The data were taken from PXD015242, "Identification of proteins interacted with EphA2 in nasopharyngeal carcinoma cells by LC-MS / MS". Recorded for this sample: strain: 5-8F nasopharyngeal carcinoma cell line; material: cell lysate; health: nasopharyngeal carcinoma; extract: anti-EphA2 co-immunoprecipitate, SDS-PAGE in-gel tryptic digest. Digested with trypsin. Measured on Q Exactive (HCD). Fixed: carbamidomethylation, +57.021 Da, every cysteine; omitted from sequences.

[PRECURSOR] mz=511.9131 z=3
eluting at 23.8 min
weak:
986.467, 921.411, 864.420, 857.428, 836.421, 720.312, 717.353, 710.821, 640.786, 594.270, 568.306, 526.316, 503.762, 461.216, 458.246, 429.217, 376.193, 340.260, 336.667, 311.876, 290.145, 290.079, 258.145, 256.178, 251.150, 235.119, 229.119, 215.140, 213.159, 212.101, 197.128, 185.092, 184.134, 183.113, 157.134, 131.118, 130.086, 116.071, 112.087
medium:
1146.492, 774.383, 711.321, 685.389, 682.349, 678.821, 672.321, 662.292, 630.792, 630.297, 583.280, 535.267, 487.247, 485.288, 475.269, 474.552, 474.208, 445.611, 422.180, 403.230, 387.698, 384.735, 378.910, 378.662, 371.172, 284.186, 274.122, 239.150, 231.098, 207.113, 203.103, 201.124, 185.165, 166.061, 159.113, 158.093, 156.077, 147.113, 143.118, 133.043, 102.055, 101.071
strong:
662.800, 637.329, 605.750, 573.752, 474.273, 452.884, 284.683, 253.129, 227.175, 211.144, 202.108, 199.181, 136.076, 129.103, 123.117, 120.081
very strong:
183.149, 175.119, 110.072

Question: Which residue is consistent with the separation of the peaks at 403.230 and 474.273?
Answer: For a gap of 71.043, the match is alanine (A), with residue mass 71.037.

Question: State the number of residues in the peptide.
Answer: Length: 12 residues.

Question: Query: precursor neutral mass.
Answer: With 1.00728 as the proton mass, (m/z − 1.00728) × 3 = 1532.717 Da.

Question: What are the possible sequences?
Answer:
* LPLCEM(ox)HYALDR	high, 99%

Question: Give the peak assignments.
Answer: y1 = 175.119, y2 = 290.145, y3 = 403.230, y4 = 474.273, y5 = 637.329, y6 = 774.383, y6++ = 387.698, y7++ = 461.216, y9++ = 605.750, y10++ = 662.292, y11++ = 710.821, b2 = 211.144, y1-NH3 = 158.093, y7-CH4SO = 857.428, y7-CH4SO++ = 429.217, y8-CH4SO = 986.467, y9-CH4SO = 1146.492, y9-CH4SO++ = 573.752, y10-CH4SO++ = 630.297, y11-CH4SO++ = 678.821, a2 = 183.149, internal-PLC = 371.172, imm E = 102.055, imm H = 110.072, imm R-NH3 = 112.087, imm C(cam) = 133.043, imm Y = 136.076, y10++ isotope = 662.800

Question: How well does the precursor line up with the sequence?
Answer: We calculate m/z 511.9111, so the error is +3.8 ppm.

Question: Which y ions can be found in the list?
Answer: y1, y2, y3, y4, y5, y6, y7, y9, y10 and y11.

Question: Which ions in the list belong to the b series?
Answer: b2.